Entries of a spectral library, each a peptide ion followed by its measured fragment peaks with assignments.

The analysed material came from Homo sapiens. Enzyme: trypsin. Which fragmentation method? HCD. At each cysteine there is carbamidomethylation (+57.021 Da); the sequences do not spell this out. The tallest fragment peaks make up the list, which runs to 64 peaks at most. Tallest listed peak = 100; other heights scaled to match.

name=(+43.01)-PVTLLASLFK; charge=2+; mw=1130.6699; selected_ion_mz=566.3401
> 120.080 6 = immonium F
> 123.080 6
> 129.102 8 = y1-H2O
> 130.086 6 = y1-NH3
> 133.085 4
> 141.065 100 = b1
> 147.112 12 = y1
> 169.133 7
> 173.128 2 = internal VT-CO
> 185.129 3 = internal LA
> 187.143 6 = internal TL-CO
> 197.128 5 = internal TL-H2O
> 201.123 4 = internal VT
> 212.139 35 = a2
> 215.139 6 = internal TL
> 227.174 2 = internal LL
> 240.133 45 = b2
> 254.149 11 = internal LAS-H2O
> 254.210 9
> 261.159 2 = internal LF
> 272.159 8 = internal LAS
> 276.169 3 = y2-H2O
> 280.164 6
> 294.179 30 = y2
> 295.146 3
> 296.195 2
> 297.155 3
> 298.175 4
> 313.186 3 = a3
> 323.170 73 = b3-H2O
> 328.222 5 = internal TLL
> 339.238 2
> 341.180 22 = b3
> 357.248 3
> 367.232 7
> 385.242 5 = internal LLAS
> 397.243 4
> 399.260 3 = internal TLLA
> 407.264 11 = y3
> 408.261 4
> 419.228 3 = internal ASLF
> 436.253 31 = b4-H2O
> 450.267 3
> 454.263 11 = b4
> 468.279 5
> 480.315 2
> 486.291 4
> 487.298 4
> 494.295 28 = y4
> 504.316 3
> 510.326 5
> 532.309 2
> 535.831 7
> 547.321 2 = y5-H2O
> 563.355 3
> 581.364 6
> 599.374 3
> 678.415 57 = y6
> 791.499 29 = y7
> 874.538 3 = y8-H2O
> 892.546 72 = y8
> 973.601 3 = y9-H2O
> 991.615 13 = y9
> 1001.598 4
$$$$
Confidence in the match: 0.99